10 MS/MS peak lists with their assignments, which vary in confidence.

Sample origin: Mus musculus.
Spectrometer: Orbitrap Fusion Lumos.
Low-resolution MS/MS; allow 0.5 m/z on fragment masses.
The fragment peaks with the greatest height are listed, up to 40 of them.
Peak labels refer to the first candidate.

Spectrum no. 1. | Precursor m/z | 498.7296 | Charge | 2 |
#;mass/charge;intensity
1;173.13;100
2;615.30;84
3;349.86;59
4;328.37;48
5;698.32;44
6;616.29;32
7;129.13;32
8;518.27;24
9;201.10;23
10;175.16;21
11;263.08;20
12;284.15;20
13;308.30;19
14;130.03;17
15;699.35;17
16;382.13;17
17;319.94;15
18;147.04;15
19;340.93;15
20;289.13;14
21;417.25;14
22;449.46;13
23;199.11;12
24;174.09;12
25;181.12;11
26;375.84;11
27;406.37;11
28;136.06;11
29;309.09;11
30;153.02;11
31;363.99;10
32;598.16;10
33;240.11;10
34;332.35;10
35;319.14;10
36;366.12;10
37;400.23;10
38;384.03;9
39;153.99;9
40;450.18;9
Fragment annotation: 173.13 [a2], 615.30 [y5], 349.86 [y6-H3PO4(2+)], 698.32 [y6-H3PO4], 616.29 [y5 isotope], 518.27 [y4], 201.10 [b2], 175.16 [y1], 284.15 [b3-H3PO4], 308.30 [y5(2+)], 699.35 [y6-H3PO4 isotope], 382.13 [b3], 289.13 [y2], 417.25 [y3], 406.37 [y7-H3PO4(2+)], 400.23 [y3-NH3]
Ranking:
#1 SLT[+79.9663]PTQNR | secure
Share of listed intensity explained: 60%

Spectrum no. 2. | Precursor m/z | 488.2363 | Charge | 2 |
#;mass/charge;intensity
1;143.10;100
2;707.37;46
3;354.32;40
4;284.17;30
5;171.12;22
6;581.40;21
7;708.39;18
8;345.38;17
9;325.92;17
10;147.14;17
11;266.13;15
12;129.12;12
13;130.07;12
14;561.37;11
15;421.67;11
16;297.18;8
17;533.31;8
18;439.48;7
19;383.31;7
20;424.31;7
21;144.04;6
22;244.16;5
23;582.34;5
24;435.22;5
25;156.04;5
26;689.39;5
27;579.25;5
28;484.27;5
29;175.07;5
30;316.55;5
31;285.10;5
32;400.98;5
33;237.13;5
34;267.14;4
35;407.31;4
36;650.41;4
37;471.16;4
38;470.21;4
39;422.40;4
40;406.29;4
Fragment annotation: 143.10 [a2], 707.37 [y7-H3PO4], 354.32 [y7-H3PO4(2+)], 284.17 [y2], 171.12 [b2], 581.40 [y5], 708.39 [y7-H3PO4 isotope], 325.92 [y6-H3PO4(2+)], 147.14 [y1], 266.13 [y2-H2O], 129.12 [y1-H2O], 297.18 [b4-H3PO4], 383.31 [y3], 582.34 [y5 isotope], 484.27 [y4], 650.41 [y6-H3PO4]
Ranking:
#1 GLGS[+79.9663]PTVHK | secure
Share of listed intensity explained: 71%

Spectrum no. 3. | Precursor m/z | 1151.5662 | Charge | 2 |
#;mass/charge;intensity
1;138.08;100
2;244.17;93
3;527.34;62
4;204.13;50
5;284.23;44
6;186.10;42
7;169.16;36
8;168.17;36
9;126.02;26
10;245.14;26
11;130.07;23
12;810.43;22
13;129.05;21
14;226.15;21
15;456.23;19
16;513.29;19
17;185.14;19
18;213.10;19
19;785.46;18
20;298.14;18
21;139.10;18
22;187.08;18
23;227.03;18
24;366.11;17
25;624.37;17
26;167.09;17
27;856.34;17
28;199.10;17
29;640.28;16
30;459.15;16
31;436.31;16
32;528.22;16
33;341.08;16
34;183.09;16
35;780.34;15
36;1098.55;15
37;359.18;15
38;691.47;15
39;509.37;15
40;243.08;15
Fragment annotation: no assignments
Ranking: none found

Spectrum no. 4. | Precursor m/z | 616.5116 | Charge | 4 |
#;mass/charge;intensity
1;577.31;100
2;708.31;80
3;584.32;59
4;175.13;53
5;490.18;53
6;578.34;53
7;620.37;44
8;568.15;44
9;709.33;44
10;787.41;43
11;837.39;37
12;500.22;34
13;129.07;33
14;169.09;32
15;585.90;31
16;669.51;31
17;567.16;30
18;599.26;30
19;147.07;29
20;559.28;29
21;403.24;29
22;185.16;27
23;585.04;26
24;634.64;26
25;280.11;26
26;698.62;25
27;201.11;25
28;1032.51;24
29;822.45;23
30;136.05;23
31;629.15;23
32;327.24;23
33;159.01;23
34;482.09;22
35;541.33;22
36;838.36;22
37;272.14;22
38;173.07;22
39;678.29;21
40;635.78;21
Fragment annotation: no assignments
Ranking: unidentified

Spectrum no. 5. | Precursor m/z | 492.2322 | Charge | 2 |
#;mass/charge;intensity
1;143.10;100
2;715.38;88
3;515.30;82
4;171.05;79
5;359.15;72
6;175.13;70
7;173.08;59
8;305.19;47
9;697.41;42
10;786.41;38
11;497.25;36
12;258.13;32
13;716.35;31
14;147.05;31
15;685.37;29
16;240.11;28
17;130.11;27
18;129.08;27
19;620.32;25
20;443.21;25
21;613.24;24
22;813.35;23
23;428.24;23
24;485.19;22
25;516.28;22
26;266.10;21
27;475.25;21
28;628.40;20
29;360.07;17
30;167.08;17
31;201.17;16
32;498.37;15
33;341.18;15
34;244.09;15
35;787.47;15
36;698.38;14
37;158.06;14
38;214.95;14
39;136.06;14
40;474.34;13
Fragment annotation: 143.10 [a2], 715.38 [y6-H3PO4], 515.30 [y4], 171.05 [b2], 786.41 [y7-H3PO4], 258.13 [y4(2+)], 716.35 [y6-H3PO4 isotope], 147.05 [y1], 685.37 [y5], 130.11 [y1-NH3], 129.08 [y1-H2O], 813.35 [y6], 428.24 [y3], 516.28 [y4 isotope], 787.47 [y7-H3PO4 isotope]
Ranking:
#1 VAQK[+42.0106]SNS[+79.9663]K | favoured
#2 [+42.0106]-VAQKSNS[+79.9663]K | outside chance
Positional isomers that this scan does not fully resolve.

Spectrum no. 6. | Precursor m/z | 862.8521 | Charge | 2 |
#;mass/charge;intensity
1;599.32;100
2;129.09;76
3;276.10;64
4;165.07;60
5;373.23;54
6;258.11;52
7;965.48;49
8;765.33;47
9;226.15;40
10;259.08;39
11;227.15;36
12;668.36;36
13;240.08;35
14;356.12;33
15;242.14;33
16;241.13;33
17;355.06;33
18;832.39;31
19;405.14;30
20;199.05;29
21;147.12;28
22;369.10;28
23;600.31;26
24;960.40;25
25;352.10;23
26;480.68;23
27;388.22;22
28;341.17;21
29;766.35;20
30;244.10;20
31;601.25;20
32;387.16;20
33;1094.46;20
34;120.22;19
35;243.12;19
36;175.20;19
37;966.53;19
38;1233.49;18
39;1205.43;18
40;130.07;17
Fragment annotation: 599.32 [y5], 276.10 [b2 or y2], 373.23 [y3], 258.11 [b2-H2O], 965.48 [y9-H3PO4], 765.33 [b6 or y7-H3PO4], 668.36 [y6-H3PO4], 405.14 [b3], 600.31 [y5 isotope], 960.40 [y8], 480.68 [y8(2+)], 388.22 [b3-NH3], 766.35 [y6], 387.16 [b3-H2O], 1094.46 [y10-H3PO4], 175.20 [y1], 966.53 [y9-H3PO4 isotope], 1205.43 [b10-H2O]
Ranking:
#1 FQEQECPPS[+79.9663]PEPTR | probable
#2 FQEQECPPSPEPT[+79.9663]R | outside chance
Positional isomers that this scan does not fully resolve.
Share of listed intensity explained: 48%

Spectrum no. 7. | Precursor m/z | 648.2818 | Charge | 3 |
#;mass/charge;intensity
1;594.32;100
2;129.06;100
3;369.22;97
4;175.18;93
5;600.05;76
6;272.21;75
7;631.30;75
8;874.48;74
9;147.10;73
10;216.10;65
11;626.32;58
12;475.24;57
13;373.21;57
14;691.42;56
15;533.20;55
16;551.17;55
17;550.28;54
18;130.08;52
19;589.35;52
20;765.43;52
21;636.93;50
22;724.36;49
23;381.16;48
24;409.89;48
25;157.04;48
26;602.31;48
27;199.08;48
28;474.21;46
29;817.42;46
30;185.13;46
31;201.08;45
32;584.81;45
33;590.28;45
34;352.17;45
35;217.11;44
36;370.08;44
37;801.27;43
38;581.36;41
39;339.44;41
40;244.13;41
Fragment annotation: 594.32 [y5], 369.22 [y3], 175.18 [y1], 272.21 [y2], 874.48 [y9-H3PO4], 691.42 [y6], 636.93 [y13(2+)], 817.42 [y8-H3PO4 or y18-H3PO4(2+)]
Ranking:
#1 GPGTGGDEASAAGGS[+79.9663]PPQPPR | secure
Share of listed intensity explained: 26%

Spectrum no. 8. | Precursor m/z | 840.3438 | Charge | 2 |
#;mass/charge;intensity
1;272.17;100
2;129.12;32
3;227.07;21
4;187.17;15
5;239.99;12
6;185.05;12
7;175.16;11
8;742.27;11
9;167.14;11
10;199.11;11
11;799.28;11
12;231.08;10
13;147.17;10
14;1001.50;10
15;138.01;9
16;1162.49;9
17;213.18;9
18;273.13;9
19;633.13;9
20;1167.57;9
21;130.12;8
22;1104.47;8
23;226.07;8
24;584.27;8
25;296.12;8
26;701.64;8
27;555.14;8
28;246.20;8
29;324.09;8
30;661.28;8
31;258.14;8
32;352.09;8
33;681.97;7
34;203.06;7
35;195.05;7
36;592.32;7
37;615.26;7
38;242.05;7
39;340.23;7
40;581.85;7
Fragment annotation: 272.17 [y2], 175.16 [y1], 799.28 [y7-H2O], 231.08 [b2], 1001.50 [y9], 213.18 [b2-H2O], 633.13 [y11(2+) or y12-H3PO4(2+)], 1167.57 [y11-H3PO4], 584.27 [y11-H3PO4(2+)], 661.28 [b6-H2O], 681.97 [y12(2+)], 203.06 [a2], 615.26 [y5]
Ranking:
#1 TESPPS[+79.9663]PSSDVEDPR | probable
#2 TES[+79.9663]PPSPSSDVEDPR | outside chance
#3 TESPPSPSS[+79.9663]DVEDPR | outside chance
Positional isomers that this scan does not fully resolve.
Share of listed intensity explained: 43%

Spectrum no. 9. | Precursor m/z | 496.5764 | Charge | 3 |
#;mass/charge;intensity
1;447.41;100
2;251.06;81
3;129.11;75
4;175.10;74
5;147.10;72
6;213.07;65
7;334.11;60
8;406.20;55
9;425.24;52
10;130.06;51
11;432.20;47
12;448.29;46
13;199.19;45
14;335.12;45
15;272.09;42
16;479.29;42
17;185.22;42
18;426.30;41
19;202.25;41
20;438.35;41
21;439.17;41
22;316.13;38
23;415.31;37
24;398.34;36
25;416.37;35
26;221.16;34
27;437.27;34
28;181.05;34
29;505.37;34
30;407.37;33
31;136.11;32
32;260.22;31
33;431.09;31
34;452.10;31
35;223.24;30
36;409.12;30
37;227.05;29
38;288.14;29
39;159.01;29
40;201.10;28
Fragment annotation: no assignments
Ranking: no peptide assigned

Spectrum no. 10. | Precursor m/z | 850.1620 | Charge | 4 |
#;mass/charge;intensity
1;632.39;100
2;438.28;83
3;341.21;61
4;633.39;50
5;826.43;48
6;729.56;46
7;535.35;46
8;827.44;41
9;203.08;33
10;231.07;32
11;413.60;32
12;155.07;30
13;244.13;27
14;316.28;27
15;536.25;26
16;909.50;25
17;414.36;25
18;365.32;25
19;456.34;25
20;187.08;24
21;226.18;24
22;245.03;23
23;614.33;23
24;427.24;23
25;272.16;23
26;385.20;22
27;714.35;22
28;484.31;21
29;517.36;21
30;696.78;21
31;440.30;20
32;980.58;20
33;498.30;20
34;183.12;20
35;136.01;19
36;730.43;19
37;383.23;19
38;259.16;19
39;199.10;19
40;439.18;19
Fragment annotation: no assignments
Ranking: no confident match